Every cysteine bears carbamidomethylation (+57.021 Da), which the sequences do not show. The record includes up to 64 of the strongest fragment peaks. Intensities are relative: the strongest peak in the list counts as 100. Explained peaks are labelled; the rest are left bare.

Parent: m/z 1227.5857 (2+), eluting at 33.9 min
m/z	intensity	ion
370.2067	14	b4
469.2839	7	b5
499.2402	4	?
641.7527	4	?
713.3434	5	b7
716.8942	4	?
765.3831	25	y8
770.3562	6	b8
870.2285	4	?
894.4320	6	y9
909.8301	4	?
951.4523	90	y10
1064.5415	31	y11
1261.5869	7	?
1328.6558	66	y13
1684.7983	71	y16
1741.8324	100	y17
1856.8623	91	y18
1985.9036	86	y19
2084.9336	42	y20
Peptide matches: {"VAAQVEDGPCVTYIGEGGSGNFVK": 0.90}
Molecular formula: C106H164N28O37S; Theoretical neutral mass: 2453.1533 Da; Precursor mass error: +1.4 ppm; Share of listed intensity explained: 96%; Bonds covered: 10 of 23; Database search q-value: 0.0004; Observed mass: 2453.157 Da; Order taken from the database: V1-Q4, P9-V11, T12-Y13, G17-K24

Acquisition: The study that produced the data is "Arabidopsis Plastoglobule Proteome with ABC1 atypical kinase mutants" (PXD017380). The sample material stems from Arabidopsis thaliana. Experimental condition: strain: Col-0; time: 2.5 weeks growth; medium: soil, 16 hour photoperiod. Digestion: trypsin. The data come from Q Exactive.